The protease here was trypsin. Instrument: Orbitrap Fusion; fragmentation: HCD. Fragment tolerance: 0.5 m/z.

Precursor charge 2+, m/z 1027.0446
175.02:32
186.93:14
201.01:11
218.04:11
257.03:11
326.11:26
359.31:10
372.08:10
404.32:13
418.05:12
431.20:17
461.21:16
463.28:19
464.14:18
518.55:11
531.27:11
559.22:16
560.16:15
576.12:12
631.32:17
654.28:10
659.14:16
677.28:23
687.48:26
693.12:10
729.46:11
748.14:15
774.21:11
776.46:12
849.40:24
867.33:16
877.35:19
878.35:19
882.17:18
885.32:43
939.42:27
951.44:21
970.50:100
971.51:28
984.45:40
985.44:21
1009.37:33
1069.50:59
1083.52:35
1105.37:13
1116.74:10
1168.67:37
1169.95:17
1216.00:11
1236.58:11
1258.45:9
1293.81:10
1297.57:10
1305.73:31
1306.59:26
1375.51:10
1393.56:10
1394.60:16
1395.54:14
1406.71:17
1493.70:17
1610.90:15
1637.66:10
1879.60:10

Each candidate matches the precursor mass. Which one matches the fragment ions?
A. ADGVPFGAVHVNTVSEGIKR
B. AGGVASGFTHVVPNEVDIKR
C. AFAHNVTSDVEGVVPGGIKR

B; AGGVASGFTHVVPNEVDIKR. b and y ions that find a matching peak: 4 for A, 14 for B and 3 for C.

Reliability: 98%
Fragment assignments:
ion	m/z
y(1)	175.02
a(4)	257.03
y(4)	531.27
y(15)++	849.40
b(10)-H2O	867.33
b(10)	885.32
y(8)	970.50
y(8) isotope	971.51
b(11)	984.45
b(11) isotope	985.44
y(9)	1069.50
b(12)	1083.52
y(10)	1168.67
y(11)	1305.73
y(11) isotope	1306.59
y(12)	1406.71
y(14)	1610.90
b(17)	1637.66